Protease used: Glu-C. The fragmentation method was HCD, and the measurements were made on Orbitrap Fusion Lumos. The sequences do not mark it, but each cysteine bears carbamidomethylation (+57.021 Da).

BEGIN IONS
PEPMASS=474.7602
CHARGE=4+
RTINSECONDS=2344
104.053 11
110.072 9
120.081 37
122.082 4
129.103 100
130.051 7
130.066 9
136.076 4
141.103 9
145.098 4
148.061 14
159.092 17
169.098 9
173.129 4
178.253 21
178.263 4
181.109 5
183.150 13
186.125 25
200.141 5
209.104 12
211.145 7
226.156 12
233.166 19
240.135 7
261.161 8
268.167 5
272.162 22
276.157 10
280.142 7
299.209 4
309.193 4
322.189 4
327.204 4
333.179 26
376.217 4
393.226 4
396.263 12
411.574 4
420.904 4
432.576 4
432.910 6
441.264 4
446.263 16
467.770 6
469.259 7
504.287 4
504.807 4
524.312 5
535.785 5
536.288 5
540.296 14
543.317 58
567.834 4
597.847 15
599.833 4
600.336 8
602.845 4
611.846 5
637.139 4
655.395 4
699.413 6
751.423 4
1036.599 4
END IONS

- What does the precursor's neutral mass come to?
  A neutral mass of 1895.012 Da follows from (m/z − 1.00728) × 4.

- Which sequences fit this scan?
  FLAHAPTKGLWMPLGKE
Estimated probability: 99%
Competing matches: n/a

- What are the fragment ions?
  148.06	y1
276.16	y2
333.18	y3
446.26	y4
543.32	y5
272.16	y5 2+
261.16	b2
469.26	b4
540.30	b5
1036.60	b10
611.85	b11 2+
130.05	y1-H2O
233.17	a2
441.26	a4
141.10	AP-CO internal
169.10	AP internal
181.11	AH-CO internal
183.15	PL-CO internal
186.13	KG internal
209.10	AH internal
211.15	PL internal
268.17	PLG internal
280.14	AHA internal
299.21	KGL internal
309.19	PTK-H2O internal
322.19	LAH internal
327.20	PTK internal
393.23	LAHA internal
396.26	PLGK internal
104.05	imm. M
110.07	imm. H
120.08	imm. F
159.09	imm. W

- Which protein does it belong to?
  Retinitis pigmentosa 9 protein (RP9, Q8TA86), residues 83 to 99.